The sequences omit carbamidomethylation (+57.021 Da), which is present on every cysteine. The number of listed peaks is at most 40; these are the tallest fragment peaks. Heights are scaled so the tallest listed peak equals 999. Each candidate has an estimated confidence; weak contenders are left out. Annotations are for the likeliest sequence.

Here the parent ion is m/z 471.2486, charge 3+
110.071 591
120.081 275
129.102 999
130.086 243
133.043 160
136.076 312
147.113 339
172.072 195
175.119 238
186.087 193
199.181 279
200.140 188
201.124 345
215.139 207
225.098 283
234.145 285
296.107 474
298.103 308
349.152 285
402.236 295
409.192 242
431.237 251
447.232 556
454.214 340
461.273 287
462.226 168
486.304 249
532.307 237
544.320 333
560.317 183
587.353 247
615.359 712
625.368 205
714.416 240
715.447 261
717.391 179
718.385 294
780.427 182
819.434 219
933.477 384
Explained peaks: nothing assigned
Interpretation: not identified

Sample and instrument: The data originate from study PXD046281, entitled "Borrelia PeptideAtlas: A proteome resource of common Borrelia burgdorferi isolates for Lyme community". Source species: Borreliella burgdorferi. Recorded for this sample: run type: fraction series; strain: B31-5A4; extract: total proteome, high pH reversed-phase fractionation; fraction: fraction 14.